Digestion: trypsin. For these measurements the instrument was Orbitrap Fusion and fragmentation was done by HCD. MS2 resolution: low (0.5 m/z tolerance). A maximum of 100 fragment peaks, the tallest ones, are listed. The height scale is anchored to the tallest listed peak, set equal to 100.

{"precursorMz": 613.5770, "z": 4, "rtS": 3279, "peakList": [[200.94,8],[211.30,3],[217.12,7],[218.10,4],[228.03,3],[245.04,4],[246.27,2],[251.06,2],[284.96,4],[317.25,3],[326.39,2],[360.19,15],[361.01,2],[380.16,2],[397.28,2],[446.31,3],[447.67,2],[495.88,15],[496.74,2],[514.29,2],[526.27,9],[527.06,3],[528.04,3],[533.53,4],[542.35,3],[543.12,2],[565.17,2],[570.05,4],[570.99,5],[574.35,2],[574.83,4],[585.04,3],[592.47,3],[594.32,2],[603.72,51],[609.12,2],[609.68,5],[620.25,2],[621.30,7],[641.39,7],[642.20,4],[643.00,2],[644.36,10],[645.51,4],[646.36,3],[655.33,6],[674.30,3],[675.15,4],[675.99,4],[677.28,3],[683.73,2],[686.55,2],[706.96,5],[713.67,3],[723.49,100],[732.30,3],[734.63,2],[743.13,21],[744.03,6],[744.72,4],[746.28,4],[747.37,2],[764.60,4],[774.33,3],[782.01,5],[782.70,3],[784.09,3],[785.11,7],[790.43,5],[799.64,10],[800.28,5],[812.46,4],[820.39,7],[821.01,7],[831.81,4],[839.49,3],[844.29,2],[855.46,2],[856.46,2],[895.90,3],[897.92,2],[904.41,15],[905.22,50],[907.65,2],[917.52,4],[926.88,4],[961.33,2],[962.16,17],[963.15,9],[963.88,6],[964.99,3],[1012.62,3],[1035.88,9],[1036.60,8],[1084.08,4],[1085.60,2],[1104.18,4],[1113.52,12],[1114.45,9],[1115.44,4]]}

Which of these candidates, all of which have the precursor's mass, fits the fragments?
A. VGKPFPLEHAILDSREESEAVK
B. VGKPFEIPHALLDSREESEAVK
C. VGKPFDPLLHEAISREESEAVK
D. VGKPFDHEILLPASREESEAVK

Which one? C, VGKPFDPLLHEAISREESEAVK. Match counts for b and y ions: 16 for A, 15 for B, 24 for C and 17 for D.

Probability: 0.99
Fragment assignments:
m/z 317.25: y3
m/z 446.31: y4
m/z 743.13: y13++
m/z 495.88: y13+++
m/z 799.64: y14++
m/z 904.41: y16++
m/z 603.72: y16+++
m/z 962.16: y17++
m/z 1035.88: y18++
m/z 723.49: y19+++ or b7-H2O